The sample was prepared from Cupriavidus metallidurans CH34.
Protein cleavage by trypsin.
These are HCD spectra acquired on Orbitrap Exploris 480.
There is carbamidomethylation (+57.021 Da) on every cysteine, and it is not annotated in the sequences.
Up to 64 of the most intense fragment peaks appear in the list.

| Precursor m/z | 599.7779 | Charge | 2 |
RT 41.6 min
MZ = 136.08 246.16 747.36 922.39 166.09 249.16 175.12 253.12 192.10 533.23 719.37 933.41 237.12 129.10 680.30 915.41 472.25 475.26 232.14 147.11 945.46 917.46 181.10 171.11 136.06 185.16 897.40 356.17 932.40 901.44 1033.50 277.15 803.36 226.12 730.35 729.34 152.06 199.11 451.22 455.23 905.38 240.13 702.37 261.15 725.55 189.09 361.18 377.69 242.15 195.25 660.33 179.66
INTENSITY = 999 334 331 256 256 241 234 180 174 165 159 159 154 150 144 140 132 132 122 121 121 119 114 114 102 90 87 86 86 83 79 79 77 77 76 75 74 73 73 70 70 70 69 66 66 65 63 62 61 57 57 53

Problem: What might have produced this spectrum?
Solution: YLNQFGDN(+0.98)AR - secure

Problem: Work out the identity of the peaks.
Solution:
imm. Y 136.08
y2 246.16
y8 922.39
a2 249.16
y1 175.12
y5 533.23
y6 680.30
b2 277.15
y8-17 905.38
y3 361.18

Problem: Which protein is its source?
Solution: Ferritin-like domain-containing protein (Rmet_0077, Q1LSB3), residues 169 to 178.

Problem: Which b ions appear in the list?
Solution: b2.

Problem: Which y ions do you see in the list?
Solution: y1, y2, y3, y5, y6 and y8.